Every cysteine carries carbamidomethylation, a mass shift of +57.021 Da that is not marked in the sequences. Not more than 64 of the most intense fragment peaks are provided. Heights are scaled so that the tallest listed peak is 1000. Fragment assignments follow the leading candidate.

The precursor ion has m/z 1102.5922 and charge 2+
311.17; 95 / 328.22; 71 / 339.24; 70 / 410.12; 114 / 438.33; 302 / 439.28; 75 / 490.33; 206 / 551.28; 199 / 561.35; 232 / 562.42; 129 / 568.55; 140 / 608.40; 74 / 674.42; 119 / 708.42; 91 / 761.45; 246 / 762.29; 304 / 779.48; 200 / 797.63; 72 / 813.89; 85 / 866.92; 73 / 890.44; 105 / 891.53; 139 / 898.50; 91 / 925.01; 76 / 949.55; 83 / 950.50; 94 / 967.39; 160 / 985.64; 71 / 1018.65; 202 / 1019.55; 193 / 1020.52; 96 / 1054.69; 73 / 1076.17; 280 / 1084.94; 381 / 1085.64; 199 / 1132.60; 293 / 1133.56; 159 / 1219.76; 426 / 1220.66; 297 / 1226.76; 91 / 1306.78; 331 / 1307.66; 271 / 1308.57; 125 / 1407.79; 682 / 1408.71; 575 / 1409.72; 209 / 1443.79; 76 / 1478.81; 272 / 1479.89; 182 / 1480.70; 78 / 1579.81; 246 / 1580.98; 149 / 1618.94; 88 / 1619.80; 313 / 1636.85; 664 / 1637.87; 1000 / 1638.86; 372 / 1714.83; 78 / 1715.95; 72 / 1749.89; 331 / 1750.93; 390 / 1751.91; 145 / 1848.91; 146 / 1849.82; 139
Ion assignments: a4 = 328.22, b4-NH3 = 339.24, b5-NH3 = 438.33, b5-NH3 M+1 = 439.28, y4 = 490.33, b6-NH3 = 551.28, y5 = 561.35, b6 = 568.55, b7-NH3 = 608.40, y6 = 674.42, b8-H2O = 708.42, y7 = 761.45, b9-H2O = 779.48, b9 = 797.63, y8 = 890.44, b10 = 898.50, y19++ = 925.01, b11 = 985.64, y10 = 1018.65, b12-H2O = 1054.69, y11 = 1132.60, y11 M+1 = 1133.56, y12 = 1219.76, y12 M+1 = 1220.66, y13 = 1306.78, y13 M+1 = 1307.66, y14 = 1407.79, y14 M+1 = 1408.71, b16 = 1443.79, y15 = 1478.81, y15 M+1 = 1479.89, y16 = 1579.81, y16 M+1 = 1580.98, y17-NH3 = 1619.80, y17 = 1636.85, b19 = 1714.83, b19 M+1 = 1715.95, y18 = 1749.89, y18 M+1 = 1750.93, y19 = 1848.91, y19 M+1 = 1849.82
Sequences that fit: {"QGAVVIGTATSSNGAESIAETLK": "99%"}
Mods: none
Elemental formula: C92H158N26O36
Monoisotopic mass: 2203.1332 Da
Precursor mass error: +16.6 ppm
Intensity explained: 66%
Bonds covered: 15 of 22
Measured neutral mass: 2203.170 Da

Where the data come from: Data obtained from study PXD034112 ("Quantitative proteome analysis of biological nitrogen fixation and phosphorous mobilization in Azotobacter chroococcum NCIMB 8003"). Sample details: organism: Azotobacter chroococcum; strain: NCIMB 8003; material: cells. Digestion of the proteins employed trypsin. Measured on Orbitrap Fusion (CID). Expect fragment mass errors of up to 0.5 m/z.